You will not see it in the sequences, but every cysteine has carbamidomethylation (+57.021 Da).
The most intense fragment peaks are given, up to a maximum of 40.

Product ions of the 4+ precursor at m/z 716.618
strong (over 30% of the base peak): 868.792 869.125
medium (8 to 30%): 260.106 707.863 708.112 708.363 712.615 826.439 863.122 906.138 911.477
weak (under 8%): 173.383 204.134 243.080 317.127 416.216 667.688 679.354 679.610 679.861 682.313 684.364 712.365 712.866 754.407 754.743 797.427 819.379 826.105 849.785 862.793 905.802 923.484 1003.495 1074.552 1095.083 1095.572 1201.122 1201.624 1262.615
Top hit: MQGASQLFRPTLSAISTAAIHHEPDGK
Assignment confidence: 99%
Molecular formula: C124H199N37O39S
Calculated mass: 2862.4447 Da
From protein: Molybdopterin molybdenumtransferase (moeA, A0A0D8FYS6)
Species: Ferrimicrobium acidiphilum
Precursor neutral mass: 2862.443 Da
Assigned peaks:
869.125 y25^3+ 13C
868.792 y25^3+
826.439 y23^3+ 13C
911.477 y26^3+
260.106 b2
712.615 parent-NH3^4+ 13C
826.105 y23^3+
754.743 y21^3+ 13C
712.866 parent-NH3^4+ 13C2
679.861 y13-H2O^2+ 13C
712.365 parent-NH3^4+
416.216 y4
849.785 y24^3+
243.080 b2-NH3
204.134 y2
1003.495 y9
317.127 b3
679.354 y13-H2O^2+
819.379 y7
754.407 y21^3+
682.313 y6
1262.615 y12
667.688 y19^3+

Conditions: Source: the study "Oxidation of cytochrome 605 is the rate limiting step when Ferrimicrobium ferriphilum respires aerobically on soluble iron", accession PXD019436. Sample species: Ferrimicrobium acidiphilum DSM 19497. Sample conditions: strain: DSM 19497; material: cells. Proteins were digested with trypsin. The peptide ions were fragmented by HCD; the mass spectrometer was Orbitrap Fusion.